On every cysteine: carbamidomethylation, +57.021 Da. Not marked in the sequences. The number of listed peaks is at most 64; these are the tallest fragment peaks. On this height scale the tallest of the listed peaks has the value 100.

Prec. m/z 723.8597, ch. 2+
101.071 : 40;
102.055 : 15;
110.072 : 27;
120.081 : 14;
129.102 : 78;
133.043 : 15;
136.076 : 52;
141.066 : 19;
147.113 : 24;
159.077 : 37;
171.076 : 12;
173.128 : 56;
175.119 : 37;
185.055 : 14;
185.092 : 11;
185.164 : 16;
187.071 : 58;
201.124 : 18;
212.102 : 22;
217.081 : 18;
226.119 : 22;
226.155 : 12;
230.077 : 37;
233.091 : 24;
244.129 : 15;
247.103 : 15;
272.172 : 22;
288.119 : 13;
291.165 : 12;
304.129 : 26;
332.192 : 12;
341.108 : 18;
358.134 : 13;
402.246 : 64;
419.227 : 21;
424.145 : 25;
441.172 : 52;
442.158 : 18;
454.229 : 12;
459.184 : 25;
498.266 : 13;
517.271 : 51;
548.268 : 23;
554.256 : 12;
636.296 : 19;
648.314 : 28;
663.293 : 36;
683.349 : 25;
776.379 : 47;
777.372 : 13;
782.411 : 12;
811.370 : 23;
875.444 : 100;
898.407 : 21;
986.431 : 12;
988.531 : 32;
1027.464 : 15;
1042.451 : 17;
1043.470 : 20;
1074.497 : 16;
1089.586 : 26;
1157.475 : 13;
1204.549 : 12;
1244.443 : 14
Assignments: 147.113 (y1 +K) | 332.192 (y3 +NA) | 419.227 (y4 +S) | 548.268 (y5 +E) | 663.293 (y6 +D) | 776.379 (y7 +I) | 875.444 (y8 +V) | 988.531 (y9 +I) | 1089.586 (y10 +T) | 230.077 (b2 +DN) | 358.134 (b3 +Q) | 459.184 (b4 +T) | 129.102 (y1-H2O) | 201.124 (y2-NH3) | 341.108 (b3-NH3) | 441.172 (b4-H2O) | 442.158 (b4-NH3) | 554.256 (b5-H2O) | 101.071 (immonium Q) | 102.055 (immonium E)
ID: DNQTIVIDESNAK (confident)
Monoisotopic mass: 1445.6998 Da; Precursor mass error: +3.5 ppm; Matched intensity: 39%; Protein: C-CAP/cofactor C-like domain-containing protein (PANT1444_LOCUS18842, A0A7S0I044); Residues: 105-117; Neutral mass: 1445.705 Da; Stretches of unproven order: D1-N2, N11-A12

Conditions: Derived from Phaeocystis antarctica. Proteolysis was carried out with trypsin. Instrument = Q Exactive.